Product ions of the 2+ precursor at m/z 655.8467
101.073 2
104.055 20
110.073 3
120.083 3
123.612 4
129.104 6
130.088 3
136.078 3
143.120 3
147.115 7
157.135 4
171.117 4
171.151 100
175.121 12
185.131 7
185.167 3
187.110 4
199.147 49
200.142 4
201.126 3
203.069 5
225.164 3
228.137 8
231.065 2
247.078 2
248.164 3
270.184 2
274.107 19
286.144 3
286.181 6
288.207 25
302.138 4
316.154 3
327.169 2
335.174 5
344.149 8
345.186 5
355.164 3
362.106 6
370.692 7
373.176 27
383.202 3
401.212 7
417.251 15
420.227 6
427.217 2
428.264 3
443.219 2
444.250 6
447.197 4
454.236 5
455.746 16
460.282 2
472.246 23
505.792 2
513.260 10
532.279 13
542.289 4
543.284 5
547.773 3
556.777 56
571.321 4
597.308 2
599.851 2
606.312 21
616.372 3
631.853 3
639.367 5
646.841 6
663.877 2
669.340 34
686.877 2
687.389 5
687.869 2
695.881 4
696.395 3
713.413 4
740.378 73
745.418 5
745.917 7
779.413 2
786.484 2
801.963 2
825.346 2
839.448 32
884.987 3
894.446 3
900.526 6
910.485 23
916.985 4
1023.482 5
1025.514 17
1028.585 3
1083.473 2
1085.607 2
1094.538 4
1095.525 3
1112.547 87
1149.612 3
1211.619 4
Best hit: VVSDAVAHDELR
Probability correct: 0.99
PTMs: none; Chemical formula: C55H91N17O20; Explained intensity: 76%; Bonds covered: 11 of 11; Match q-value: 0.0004; Observed mass: 1309.679 Da; Cleavage: one end was not made by the enzyme
Interpreted peaks:
  110.073 immonium H
  171.151 a2
  175.121 y1
  187.110 int VS
  199.147 b2
  203.069 int SD
  274.107 int SDA
  286.144 int DAV
  286.181 b3
  288.207 y2
  302.138 int VSD
  370.692 y6^2
  373.176 int VSDA
  401.212 b4
  417.251 y3
  420.227 y7^2
  444.250 a5
  454.236 b5-H2O
  455.746 y8^2
  472.246 b5
  513.260 y9^2
  532.279 y4
  547.773 y10-H2O^2
  556.777 y10^2
  571.321 b6
  597.308 y11-H2O^2
  606.312 y11^2
  646.841 parent-H2O^2
  669.340 y5
  740.378 y6
  779.413 b8
  839.448 y7
  894.446 b9
  910.485 y8
  1023.482 b10
  1025.514 y9
  1094.538 y10-H2O
  1095.525 y10-NH3
  1112.547 y10
  1211.619 y11

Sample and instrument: Recorded for this sample: material: bacterial cells; medium: meat simulation medium; time: exponential growth phase. The proteins were cleaved with trypsin. Note that the data were acquired on Q Exactive HF-X with HCD fragmentation.